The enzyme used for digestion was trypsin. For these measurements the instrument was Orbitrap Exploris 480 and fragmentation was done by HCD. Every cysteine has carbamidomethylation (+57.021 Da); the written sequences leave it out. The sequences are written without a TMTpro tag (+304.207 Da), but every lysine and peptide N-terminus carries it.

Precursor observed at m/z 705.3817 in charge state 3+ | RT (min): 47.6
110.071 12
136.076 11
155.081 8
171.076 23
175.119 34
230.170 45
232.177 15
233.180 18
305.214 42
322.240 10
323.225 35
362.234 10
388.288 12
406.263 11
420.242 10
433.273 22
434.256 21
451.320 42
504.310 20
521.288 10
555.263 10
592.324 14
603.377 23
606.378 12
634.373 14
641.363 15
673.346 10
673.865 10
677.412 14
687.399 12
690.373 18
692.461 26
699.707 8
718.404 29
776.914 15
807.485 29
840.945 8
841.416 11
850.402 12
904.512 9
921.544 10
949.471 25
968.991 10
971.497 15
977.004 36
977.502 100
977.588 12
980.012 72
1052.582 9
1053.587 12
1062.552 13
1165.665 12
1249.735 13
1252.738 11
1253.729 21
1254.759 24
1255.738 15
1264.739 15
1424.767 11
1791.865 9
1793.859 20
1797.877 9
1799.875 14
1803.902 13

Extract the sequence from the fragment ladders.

Converting the precursor at m/z 705.3817 (3+) to neutral mass gives 2113.123 Da.

Reading the y ions from the C-terminus, with water plus a proton (19.018) as the start:
y1 451.320: +432.302 = K(+304.21)
y 921.544: +470.224 = a gap that this step does not resolve
y 1052.582: +131.038 = M
y 1165.665: +113.083 = L/I
y 1264.739: +99.074 = V
y 1424.767: +160.028 = C(+57.02)
Going from the last y ion to the whole peptide (MH+): 689.36 = a gap that this step does not resolve

In the b series, reading runs from the N-terminus and begins at a proton (1.007):
b1 434.256: +433.249 = E with the terminal +304.21
b3 690.373: +256.117 = maybe Q + Q
b4 850.402: +160.029 = C(+57.02)
b5 949.471: +99.069 = V
b6 1062.552: +113.081 = L/I

The steps fix E[256.117 Da]CVLM[470.224 Da]K, where a mass stands for residues that they leave open. L stands for leucine or isoleucine, which have the same mass.

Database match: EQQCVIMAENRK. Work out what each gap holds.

The gap of 256.117 is QQ, calculated 256.117.
The gap of 470.224 is AENR, calculated 470.224.
The peptide's calculated mass is 2113.127 Da.

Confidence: very strong, 99%
Fragment matches:
m/z 305.214: intact tag
m/z 406.263: a1
m/z 434.256: b1
m/z 451.320: y1
m/z 673.346: b3-NH3
m/z 690.373: b3
m/z 699.707: p-NH3 3+
m/z 776.914: y10 2+
m/z 840.945: y11 2+
m/z 850.402: b4
m/z 904.512: y5-NH3
m/z 921.544: y5
m/z 949.471: b5
m/z 1052.582: y6
m/z 1062.552: b6
m/z 1165.665: y7
m/z 1264.739: y8
m/z 1424.767: y9